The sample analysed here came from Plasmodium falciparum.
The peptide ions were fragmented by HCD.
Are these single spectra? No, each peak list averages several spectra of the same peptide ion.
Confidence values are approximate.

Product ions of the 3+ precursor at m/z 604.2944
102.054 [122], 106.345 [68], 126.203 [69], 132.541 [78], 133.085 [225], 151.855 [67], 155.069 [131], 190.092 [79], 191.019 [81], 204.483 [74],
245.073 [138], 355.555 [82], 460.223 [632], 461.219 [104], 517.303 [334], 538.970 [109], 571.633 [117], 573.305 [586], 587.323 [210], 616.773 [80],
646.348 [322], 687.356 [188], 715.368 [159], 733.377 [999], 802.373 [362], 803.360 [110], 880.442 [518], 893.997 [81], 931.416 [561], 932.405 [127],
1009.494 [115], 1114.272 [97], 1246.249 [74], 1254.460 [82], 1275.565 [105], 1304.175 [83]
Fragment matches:
ion	m/z
y4	517.303
y5	646.348
y6	733.377
y7	880.442
y8	1009.494
b3	460.223
b4	573.305
b6	802.373
b7	931.416
y6-H2O	715.368
int. DE	245.073
imm E	102.054
b3 isotope	461.219
b7 isotope	932.405
Best hit: [iTRAQ4plex]-NSNINDEFSETQLR
Match probability: 99%
Molecular formula: C72[13C]3H119N22[15N]O29
Calculated mass: 1809.8615 Da
Intensity explained: 69%